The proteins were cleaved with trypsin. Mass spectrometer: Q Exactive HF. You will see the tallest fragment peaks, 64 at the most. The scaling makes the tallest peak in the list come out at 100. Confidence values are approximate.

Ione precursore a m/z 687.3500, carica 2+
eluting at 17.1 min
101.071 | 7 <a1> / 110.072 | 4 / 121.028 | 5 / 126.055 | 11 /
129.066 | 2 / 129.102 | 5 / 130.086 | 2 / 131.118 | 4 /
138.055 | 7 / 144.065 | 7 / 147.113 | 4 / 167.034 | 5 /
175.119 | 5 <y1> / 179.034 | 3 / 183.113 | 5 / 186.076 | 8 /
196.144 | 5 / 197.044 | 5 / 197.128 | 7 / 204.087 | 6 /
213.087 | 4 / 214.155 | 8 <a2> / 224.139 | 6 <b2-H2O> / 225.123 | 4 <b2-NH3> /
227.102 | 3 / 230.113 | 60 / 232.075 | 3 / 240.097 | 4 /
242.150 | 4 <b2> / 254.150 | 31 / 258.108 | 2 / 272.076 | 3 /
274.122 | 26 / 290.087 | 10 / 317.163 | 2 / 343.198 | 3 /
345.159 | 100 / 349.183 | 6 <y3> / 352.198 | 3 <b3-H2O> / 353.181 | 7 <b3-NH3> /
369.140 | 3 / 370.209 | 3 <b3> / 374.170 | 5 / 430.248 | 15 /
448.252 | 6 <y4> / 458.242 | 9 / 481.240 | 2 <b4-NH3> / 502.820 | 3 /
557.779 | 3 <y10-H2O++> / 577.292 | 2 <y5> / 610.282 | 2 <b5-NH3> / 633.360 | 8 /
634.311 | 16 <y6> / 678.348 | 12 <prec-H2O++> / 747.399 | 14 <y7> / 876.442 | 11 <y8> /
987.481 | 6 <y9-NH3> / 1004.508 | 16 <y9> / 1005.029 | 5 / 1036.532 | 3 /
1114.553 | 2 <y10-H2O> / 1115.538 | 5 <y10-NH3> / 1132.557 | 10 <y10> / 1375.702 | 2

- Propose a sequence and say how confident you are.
  QLQQELGEVSSR (prob. 0.90)

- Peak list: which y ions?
  y1, y3, y4, y5, y6, y7, y8, y9 and y10.

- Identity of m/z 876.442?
  The peak at m/z 876.442 comes from y8, that is, the last 8 residues (ELGEVSSR), charge 1+.

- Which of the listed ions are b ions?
  b2 and b3.